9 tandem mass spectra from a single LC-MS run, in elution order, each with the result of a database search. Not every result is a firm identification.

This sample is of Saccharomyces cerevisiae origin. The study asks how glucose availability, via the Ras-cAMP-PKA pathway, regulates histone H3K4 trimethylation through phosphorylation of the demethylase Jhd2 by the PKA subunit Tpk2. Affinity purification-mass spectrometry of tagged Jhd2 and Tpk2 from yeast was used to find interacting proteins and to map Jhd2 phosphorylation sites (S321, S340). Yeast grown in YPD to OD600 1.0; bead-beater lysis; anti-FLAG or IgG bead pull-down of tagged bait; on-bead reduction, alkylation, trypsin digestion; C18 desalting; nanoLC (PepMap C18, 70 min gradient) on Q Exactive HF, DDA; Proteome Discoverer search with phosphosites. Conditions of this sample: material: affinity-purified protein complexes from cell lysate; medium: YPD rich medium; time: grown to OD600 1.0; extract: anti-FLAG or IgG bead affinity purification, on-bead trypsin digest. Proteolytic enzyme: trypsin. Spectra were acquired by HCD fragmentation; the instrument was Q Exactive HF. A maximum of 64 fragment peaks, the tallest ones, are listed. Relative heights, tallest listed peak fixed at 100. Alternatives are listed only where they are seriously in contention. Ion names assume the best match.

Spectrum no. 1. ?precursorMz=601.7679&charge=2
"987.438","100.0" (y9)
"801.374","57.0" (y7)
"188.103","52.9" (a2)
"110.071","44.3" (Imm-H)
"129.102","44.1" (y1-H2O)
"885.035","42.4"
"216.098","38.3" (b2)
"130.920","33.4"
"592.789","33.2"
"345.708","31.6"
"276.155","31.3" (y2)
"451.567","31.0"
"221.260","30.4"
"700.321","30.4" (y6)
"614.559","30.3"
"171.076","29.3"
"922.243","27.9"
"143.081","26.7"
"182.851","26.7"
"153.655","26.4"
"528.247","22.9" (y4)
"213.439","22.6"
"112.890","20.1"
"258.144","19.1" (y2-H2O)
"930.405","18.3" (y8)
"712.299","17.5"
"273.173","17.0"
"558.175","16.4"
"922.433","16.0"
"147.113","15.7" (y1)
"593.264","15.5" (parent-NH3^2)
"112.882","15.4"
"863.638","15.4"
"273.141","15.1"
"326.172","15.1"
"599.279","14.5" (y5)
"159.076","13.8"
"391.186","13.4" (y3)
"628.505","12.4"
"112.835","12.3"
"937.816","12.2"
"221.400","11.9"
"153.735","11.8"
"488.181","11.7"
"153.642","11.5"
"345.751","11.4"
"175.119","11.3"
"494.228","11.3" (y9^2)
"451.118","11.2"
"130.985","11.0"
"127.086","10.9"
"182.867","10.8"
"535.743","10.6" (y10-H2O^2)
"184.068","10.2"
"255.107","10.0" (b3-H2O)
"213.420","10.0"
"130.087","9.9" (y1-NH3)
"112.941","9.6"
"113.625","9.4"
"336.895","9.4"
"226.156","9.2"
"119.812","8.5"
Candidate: NTGETTAHDEK (secure)
Chemical formula: C47H75N15O22
Error: +0.1 ppm
Protein: Protein SPA2 (SPA2, P23201)
Order taken from the database: N1-T2

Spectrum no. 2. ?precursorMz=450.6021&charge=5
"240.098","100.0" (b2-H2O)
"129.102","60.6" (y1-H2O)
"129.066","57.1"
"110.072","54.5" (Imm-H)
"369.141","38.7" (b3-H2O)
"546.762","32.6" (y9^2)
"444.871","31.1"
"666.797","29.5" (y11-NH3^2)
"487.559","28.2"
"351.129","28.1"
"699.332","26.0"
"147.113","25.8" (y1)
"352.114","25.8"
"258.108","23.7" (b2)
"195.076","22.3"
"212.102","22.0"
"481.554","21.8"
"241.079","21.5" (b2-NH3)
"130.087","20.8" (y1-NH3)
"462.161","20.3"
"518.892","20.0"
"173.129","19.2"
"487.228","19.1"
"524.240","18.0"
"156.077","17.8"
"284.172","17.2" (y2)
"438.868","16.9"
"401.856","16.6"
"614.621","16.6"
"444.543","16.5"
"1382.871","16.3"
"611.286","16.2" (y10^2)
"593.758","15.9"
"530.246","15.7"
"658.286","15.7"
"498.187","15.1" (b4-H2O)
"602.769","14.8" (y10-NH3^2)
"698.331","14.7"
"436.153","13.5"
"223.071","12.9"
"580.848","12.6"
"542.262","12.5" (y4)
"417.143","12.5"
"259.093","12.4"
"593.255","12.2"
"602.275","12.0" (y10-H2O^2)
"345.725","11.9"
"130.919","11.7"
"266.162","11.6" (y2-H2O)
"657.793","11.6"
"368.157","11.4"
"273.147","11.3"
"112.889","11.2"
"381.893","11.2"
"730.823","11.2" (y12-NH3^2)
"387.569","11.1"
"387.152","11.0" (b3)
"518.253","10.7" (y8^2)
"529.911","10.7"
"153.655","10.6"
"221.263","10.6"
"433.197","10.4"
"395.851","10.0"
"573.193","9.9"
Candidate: EQEEQQQQEGHNNKEEHK (probable)
Chemical formula: C89H137N31O38
Error: +0.0 ppm
Protein: RNA polymerase II degradation factor 1 (DEF1, P35732)
Order taken from the database: E1-Q2, E4-Q8, H11-K14

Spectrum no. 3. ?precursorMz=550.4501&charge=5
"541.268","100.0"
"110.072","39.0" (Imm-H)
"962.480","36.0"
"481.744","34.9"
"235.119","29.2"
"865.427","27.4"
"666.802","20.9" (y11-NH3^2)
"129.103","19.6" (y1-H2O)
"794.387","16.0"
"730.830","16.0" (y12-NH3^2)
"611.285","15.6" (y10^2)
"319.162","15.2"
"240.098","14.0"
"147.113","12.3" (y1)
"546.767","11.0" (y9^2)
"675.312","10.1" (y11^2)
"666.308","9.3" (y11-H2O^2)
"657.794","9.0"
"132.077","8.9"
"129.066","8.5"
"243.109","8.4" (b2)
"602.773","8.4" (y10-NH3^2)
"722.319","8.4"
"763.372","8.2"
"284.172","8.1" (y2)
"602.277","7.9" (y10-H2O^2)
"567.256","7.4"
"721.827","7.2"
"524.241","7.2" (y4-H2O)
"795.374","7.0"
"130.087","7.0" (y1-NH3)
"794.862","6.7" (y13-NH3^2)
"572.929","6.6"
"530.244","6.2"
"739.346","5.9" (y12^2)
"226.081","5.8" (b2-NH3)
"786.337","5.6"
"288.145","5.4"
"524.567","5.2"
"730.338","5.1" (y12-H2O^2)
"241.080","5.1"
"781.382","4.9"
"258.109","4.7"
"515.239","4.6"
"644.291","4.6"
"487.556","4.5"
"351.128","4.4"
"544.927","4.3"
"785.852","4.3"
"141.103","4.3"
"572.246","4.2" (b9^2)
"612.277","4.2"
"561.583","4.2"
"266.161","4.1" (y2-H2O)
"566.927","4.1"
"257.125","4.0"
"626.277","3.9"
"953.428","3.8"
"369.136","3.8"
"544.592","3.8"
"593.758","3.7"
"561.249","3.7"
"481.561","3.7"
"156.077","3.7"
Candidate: NQEKEQEEQQQQEGHNNKEEHK (probable)
Chemical formula: C109H170N38O46
Error: +0.4 ppm
Protein: RNA polymerase II degradation factor 1 (DEF1, P35732)
Order taken from the database: N1-Q2, E3-Q9, G14-E20

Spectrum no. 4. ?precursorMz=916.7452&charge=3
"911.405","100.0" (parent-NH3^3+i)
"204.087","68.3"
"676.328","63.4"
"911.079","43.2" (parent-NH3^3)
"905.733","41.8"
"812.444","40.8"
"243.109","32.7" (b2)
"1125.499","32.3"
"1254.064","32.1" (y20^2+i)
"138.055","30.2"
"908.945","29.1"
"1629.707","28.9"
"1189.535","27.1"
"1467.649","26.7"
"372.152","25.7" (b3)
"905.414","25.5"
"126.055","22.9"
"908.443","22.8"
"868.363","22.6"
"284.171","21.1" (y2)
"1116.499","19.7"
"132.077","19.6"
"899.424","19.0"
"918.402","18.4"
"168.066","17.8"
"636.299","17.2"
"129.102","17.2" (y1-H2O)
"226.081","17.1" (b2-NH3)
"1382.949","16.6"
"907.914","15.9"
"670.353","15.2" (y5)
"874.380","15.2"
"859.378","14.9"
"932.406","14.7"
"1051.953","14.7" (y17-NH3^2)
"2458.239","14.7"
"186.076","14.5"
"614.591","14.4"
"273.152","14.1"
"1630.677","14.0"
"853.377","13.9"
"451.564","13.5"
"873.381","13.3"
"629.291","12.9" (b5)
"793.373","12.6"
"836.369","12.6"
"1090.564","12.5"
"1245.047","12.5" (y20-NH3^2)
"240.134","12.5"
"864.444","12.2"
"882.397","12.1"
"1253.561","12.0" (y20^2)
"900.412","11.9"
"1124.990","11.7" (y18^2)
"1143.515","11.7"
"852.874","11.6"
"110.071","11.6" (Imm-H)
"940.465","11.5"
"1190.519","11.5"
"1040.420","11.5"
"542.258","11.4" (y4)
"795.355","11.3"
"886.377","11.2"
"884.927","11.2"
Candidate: NQEKEQEEQQQQEGHNNKEEHK (probable)
Chemical formula: C109H170N38O46
Error: +0.2 ppm
Protein: RNA polymerase II degradation factor 1 (DEF1, P35732)
Order taken from the database: N1-Q2, Q6-N17, H21-K22

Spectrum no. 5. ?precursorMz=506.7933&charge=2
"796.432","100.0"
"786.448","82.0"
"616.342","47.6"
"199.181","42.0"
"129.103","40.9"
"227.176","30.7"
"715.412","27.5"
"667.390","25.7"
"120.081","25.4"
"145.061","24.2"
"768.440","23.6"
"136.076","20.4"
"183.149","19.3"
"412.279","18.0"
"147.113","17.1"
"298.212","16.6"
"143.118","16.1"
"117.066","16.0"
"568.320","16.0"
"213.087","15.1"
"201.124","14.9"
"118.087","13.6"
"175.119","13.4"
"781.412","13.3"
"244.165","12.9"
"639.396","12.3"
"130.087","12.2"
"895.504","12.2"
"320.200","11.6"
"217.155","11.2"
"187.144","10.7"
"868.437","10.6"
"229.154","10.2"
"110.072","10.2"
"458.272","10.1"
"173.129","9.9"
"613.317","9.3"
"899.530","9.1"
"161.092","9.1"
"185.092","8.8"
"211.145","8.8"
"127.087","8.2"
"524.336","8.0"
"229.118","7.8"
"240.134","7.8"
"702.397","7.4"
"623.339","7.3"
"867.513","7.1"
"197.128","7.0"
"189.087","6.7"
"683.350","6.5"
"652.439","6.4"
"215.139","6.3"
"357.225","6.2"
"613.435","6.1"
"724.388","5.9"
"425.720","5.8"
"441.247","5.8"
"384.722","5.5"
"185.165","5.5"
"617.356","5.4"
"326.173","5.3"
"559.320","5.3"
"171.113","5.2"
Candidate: unidentified

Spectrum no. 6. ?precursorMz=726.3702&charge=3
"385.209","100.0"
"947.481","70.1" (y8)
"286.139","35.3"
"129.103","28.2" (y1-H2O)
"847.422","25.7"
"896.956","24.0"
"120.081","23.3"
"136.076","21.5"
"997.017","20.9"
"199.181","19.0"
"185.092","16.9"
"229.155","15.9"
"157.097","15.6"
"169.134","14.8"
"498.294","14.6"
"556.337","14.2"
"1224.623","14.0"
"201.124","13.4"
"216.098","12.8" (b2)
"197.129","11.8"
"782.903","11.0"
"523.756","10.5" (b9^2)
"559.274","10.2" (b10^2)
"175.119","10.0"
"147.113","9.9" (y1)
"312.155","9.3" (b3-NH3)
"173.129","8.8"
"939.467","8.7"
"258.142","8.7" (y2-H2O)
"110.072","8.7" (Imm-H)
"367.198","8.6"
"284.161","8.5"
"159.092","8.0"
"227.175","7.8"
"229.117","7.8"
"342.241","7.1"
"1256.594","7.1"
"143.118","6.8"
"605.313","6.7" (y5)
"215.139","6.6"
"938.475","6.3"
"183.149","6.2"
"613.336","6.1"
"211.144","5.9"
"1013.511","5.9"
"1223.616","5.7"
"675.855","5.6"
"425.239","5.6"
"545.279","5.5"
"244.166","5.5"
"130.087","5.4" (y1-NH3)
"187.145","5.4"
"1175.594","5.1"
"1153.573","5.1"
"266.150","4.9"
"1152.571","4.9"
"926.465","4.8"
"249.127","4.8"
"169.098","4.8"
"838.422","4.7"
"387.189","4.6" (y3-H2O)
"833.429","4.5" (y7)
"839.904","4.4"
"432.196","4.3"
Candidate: SQLSHHLQDALNDLSIEEK (probable)
Chemical formula: C92H149N27O34
Error: +5.8 ppm
Protein: SIT4-associating protein SAP155 (SAP155, P43612)
Order taken from the database: S1-Q2, L3-D9, D13-L14, S15-E18

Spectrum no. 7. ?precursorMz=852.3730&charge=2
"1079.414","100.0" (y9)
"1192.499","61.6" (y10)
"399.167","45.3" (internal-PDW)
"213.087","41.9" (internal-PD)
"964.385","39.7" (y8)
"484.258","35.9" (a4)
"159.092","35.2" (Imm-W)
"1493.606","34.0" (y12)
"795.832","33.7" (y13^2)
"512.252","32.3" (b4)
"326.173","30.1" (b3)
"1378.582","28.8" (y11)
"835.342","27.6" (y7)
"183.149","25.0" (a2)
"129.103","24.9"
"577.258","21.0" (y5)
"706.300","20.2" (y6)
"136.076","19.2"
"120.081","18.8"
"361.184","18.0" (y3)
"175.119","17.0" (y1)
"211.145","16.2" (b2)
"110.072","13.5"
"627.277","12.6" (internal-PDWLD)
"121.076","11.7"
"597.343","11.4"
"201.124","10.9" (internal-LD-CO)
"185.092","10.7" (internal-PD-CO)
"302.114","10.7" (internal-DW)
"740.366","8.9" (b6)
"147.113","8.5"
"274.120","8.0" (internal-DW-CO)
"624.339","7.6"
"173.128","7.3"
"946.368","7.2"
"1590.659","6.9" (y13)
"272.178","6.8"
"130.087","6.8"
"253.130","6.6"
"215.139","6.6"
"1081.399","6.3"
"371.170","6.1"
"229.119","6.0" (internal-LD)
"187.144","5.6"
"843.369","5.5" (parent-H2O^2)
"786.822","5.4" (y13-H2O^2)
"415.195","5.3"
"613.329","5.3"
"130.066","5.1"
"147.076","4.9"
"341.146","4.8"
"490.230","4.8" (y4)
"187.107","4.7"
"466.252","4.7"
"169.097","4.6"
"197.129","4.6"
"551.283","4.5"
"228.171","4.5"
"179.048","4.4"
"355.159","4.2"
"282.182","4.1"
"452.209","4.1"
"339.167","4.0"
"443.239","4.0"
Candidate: LPDWLDEEESEGER (secure)
Chemical formula: C72H106N18O30
Error: -0.5 ppm
Protein: Elongation factor 1 alpha-like protein (HBS1, P32769)
Order taken from the database: G12-E13

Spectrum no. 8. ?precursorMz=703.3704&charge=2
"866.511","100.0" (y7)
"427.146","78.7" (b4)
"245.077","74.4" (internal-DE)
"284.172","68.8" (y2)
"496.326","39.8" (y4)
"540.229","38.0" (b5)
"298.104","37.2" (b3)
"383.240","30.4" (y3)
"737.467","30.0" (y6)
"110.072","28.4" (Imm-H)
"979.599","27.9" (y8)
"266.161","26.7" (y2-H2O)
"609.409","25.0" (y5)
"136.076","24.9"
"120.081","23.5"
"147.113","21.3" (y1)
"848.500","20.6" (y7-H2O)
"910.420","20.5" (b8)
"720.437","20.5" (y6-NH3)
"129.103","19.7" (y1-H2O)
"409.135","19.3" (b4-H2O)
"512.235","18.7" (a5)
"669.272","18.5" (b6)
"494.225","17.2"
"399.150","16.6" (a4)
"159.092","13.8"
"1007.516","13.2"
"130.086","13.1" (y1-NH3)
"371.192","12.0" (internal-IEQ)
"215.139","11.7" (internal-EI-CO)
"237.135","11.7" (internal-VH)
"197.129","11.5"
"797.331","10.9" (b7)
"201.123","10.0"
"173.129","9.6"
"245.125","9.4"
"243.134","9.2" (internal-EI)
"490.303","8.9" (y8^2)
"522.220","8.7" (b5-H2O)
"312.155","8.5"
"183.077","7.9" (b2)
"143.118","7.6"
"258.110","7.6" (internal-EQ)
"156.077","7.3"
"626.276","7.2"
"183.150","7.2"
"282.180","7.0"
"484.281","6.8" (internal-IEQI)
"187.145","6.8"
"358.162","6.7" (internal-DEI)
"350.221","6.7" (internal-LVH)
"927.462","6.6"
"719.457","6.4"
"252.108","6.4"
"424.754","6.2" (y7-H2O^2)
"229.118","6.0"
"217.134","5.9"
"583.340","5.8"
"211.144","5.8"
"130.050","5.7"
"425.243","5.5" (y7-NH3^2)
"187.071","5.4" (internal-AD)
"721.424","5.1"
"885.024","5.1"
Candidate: [-17.0265]-QADEIEQILVHK (secure)
Chemical formula: C62H100N16O21
Error: +1.0 ppm
Protein: Actin-related protein 2/3 complex subunit 4 (ARC19, P33204)
Order taken from the database: Q1-A2

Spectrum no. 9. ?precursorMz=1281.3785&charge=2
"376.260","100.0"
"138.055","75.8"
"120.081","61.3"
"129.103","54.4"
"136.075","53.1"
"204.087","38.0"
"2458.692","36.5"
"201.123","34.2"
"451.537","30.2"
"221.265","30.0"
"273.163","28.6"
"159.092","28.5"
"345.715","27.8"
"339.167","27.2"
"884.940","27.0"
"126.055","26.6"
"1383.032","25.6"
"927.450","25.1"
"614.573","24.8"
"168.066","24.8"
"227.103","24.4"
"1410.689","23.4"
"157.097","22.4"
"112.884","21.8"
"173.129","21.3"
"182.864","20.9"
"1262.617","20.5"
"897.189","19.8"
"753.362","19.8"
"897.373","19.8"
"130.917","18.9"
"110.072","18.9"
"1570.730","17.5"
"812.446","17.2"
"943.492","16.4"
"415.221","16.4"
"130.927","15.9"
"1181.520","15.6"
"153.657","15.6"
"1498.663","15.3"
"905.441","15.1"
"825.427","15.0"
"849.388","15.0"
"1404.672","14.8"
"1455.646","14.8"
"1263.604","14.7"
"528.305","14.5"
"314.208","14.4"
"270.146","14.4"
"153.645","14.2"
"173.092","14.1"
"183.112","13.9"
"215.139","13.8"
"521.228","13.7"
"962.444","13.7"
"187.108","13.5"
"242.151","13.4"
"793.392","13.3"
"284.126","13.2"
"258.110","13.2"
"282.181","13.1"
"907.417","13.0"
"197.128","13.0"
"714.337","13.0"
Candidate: unknown